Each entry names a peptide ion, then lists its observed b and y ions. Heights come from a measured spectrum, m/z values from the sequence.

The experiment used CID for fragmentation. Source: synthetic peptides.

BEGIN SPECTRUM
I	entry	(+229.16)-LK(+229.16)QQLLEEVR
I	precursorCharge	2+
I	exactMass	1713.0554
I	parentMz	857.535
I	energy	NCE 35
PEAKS
274.187 : 30.0 y2
343.254 : 5.0 b1
403.230 : 10.0 y3
532.273 : 5.0 y4
535.360 : 15.0 b5++
591.902 : 15.0 b6++
645.357 : 5.0 y5
656.424 : 30.0 b7++
686.411 : 30.0 y9++
700.512 : 100.0 b2
720.945 : 100.0 b8++
758.441 : 10.0 y6
770.479 : 60.0 b9++
828.571 : 40.0 b3
886.499 : 15.0 y7
956.629 : 35.0 b4
1014.558 : 90.0 y8
1069.713 : 10.0 b5
1182.797 : 25.0 b6
1311.840 : 40.0 b7
1371.816 : 20.0 y9
1440.883 : 95.0 b8
1539.951 : 60.0 b9
END SPECTRUM

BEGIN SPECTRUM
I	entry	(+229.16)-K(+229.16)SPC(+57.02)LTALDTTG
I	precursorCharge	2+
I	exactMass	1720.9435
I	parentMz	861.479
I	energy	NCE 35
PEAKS
573.341 : 13.0 b6++
587.428 : 5.0 b1
608.860 : 32.0 b7++
665.402 : 26.0 b8++
674.460 : 5.0 b2
722.915 : 100.0 b9++
773.439 : 25.0 b10++
823.963 : 18.0 b11++
1044.628 : 4.0 b5
1048.498 : 1.0 y10
1145.675 : 3.0 b6
1216.712 : 3.0 b7
1329.797 : 2.0 b8
1444.823 : 1.0 b9
END SPECTRUM

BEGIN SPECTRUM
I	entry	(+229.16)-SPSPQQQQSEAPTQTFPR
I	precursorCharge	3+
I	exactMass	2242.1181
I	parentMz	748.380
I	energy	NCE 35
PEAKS
272.172 : 13.9 y2
317.202 : 8.3 b1
375.201 : 8.3 y6++
414.255 : 2.8 b2
419.240 : 13.9 y3
423.727 : 11.1 y7++
459.246 : 11.1 y8++
501.287 : 38.9 b3
520.288 : 13.9 y4
567.283 : 8.3 y10++
598.340 : 5.6 b4
631.312 : 13.9 y11++
648.346 : 11.1 y5
695.341 : 33.3 y12++
726.398 : 41.7 b5
846.447 : 100.0 y7
854.457 : 25.0 b6
871.926 : 5.6 y15++
915.442 : 5.6 y16++
917.484 : 38.9 y8
963.969 : 5.6 y17++
982.516 : 13.9 b7
1046.526 : 16.7 y9
1110.574 : 13.9 b8
1133.559 : 13.9 y10
1261.617 : 2.8 y11
1326.649 : 8.3 b10
1397.686 : 11.1 b11
END SPECTRUM

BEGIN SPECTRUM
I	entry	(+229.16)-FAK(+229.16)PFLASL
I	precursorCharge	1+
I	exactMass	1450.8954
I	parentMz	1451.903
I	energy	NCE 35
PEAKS
448.276 : 2.0 b2
647.376 : 2.0 y6
805.534 : 100.0 b3
902.586 : 2.0 b4
1004.634 : 14.0 y7
1049.655 : 26.0 b5
1075.671 : 16.0 y8
1162.739 : 51.0 b6
1233.776 : 60.0 b7
1320.808 : 27.0 b8
END SPECTRUM

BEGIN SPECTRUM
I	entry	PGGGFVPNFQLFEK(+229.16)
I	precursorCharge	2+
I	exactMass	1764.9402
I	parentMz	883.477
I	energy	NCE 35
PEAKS
269.124 : 2.0 b4
376.276 : 8.0 y1
416.193 : 17.0 b5
505.318 : 4.0 y2
515.261 : 25.0 b6
626.350 : 8.0 y8++
652.387 : 8.0 y3
675.885 : 5.0 y9++
726.357 : 2.0 b8
749.419 : 4.0 y10++
765.471 : 8.0 y4
806.440 : 2.0 y12++
834.951 : 3.0 y13++
873.425 : 4.0 b9
893.529 : 4.0 y5
1001.484 : 1.0 b10
1040.598 : 4.0 y6
1114.568 : 2.0 b11
1154.641 : 3.0 y7
1251.693 : 100.0 y8
1261.636 : 1.0 b12
1350.762 : 4.0 y9
1390.679 : 2.0 b13
1611.873 : 1.0 y12
END SPECTRUM

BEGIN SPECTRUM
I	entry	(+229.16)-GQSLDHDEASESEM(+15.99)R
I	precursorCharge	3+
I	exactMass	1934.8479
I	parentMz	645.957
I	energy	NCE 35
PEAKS
322.154 : 14.3 y2
434.230 : 33.3 b6++
491.743 : 100.0 b7++
502.282 : 4.8 b3
538.229 : 23.8 y4
556.265 : 100.0 b8++
591.783 : 90.5 b9++
603.738 : 47.6 y10++
615.366 : 23.8 b4
635.299 : 19.0 b10++
667.272 : 9.5 y5
699.820 : 23.8 b11++
730.393 : 47.6 b5
743.336 : 4.8 b12++
754.304 : 33.3 y6
761.310 : 9.5 y13++
807.858 : 33.3 b13++
825.341 : 23.8 y7
867.452 : 4.8 b6
881.375 : 9.5 b14++
954.383 : 28.6 y8
1069.410 : 19.0 y9
END SPECTRUM

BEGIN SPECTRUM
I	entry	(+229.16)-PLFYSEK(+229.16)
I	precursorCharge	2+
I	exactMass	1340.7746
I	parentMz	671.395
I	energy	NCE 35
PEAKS
327.223 : 2.0 b1
376.276 : 38.0 y1
440.307 : 59.0 b2
505.318 : 15.0 y2
587.375 : 71.0 b3
592.350 : 62.0 y3
750.439 : 33.0 b4
755.414 : 100.0 y4
837.471 : 15.0 b5
902.482 : 83.0 y5
966.513 : 34.0 b6
1015.566 : 19.0 y6
END SPECTRUM

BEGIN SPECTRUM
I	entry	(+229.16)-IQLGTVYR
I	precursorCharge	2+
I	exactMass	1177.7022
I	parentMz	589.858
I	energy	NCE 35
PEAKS
175.119 : 20.0 y1
338.182 : 7.0 y2
343.254 : 44.0 b1
418.735 : 1.0 y7++
437.251 : 8.0 y3
471.313 : 50.0 b2
538.298 : 8.0 y4
584.397 : 11.0 b3
595.320 : 16.0 y5
641.418 : 16.0 b4
708.404 : 30.0 y6
742.466 : 50.0 b5
836.462 : 100.0 y7
841.534 : 82.0 b6
1004.598 : 70.0 b7
END SPECTRUM

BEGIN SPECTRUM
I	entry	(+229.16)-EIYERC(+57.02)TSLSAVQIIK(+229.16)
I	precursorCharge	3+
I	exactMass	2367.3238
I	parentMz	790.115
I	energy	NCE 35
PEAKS
301.726 : 2.0 y3++
359.213 : 8.0 b1
376.276 : 29.0 y1
460.756 : 5.0 b5++
472.297 : 6.0 b2
489.360 : 40.0 y2
540.771 : 2.0 b6++
550.866 : 2.0 y8++
591.295 : 2.0 b7++
602.444 : 33.0 y3
634.811 : 6.0 b8++
635.360 : 10.0 b3
644.906 : 1.0 y10++
691.353 : 11.0 b9++
730.502 : 33.0 y4
734.869 : 23.0 b10++
764.403 : 12.0 b4
770.387 : 48.0 b11++
802.971 : 10.0 y12++
819.922 : 49.0 b12++
829.571 : 13.0 y5
867.493 : 2.0 y13++
883.951 : 100.0 b13++
900.608 : 7.0 y6
920.504 : 2.0 b5
940.493 : 40.0 b14++
949.024 : 12.0 y14++
987.640 : 9.0 y7
997.035 : 9.0 b15++
1005.566 : 14.0 y15++
1080.535 : 1.0 b6
1100.724 : 2.0 y8
1181.582 : 1.0 b7
1187.756 : 2.0 y9
1288.804 : 1.0 y10
1381.698 : 2.0 b9
1448.834 : 1.0 y11
1468.730 : 1.0 b10
1539.767 : 2.0 b11
1638.836 : 3.0 b12
END SPECTRUM

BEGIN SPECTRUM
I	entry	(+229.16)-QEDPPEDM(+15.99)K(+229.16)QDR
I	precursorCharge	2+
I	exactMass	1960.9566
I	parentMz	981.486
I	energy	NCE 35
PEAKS
358.229 : 2.0 b1
487.271 : 5.0 b2
602.298 : 100.0 b3
680.840 : 13.0 y9++
894.430 : 4.0 b11++
922.498 : 8.0 y5
1037.525 : 1.0 y6
1040.473 : 9.0 b7
1187.509 : 2.0 b8
1360.673 : 56.0 y9
1787.852 : 3.0 b11
END SPECTRUM

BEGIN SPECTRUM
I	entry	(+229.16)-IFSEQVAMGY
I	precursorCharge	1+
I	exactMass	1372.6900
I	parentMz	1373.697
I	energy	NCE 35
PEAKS
490.323 : 5.0 b2
577.355 : 5.0 b3
706.397 : 16.0 b4
834.456 : 52.0 b5
933.524 : 66.0 b6
1004.561 : 100.0 b7
1135.602 : 73.0 b8
1192.623 : 35.0 b9
END SPECTRUM

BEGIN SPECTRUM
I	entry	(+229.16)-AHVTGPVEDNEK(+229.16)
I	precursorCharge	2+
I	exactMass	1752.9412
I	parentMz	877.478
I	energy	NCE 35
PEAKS
301.207 : 18.0 b1
376.276 : 23.0 y1
438.266 : 55.0 b2
505.318 : 7.0 y2
510.787 : 3.0 b8++
530.280 : 1.0 y7++
537.335 : 55.0 b3
609.314 : 1.0 y9++
619.361 : 82.0 y3
625.322 : 1.0 b10++
638.382 : 26.0 b4
695.404 : 26.0 b5
727.378 : 24.0 y11++
734.388 : 25.0 y4
792.457 : 2.0 b6
863.431 : 17.0 y5
891.525 : 7.0 b7
962.499 : 2.0 y6
1020.568 : 16.0 b8
1059.552 : 44.0 y7
1116.573 : 64.0 y8
1135.594 : 65.0 b9
1217.621 : 100.0 y9
1249.637 : 4.0 b10
1316.690 : 25.0 y10
1378.680 : 12.0 b11
1453.748 : 15.0 y11
END SPECTRUM

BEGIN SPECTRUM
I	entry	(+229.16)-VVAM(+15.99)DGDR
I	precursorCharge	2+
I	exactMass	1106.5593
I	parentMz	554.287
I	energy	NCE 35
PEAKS
175.119 : 18.2 y1
329.239 : 9.1 b1
347.167 : 100.0 y3
428.307 : 9.1 b2
499.344 : 9.1 b3
761.406 : 63.6 b5
933.455 : 18.2 b7
END SPECTRUM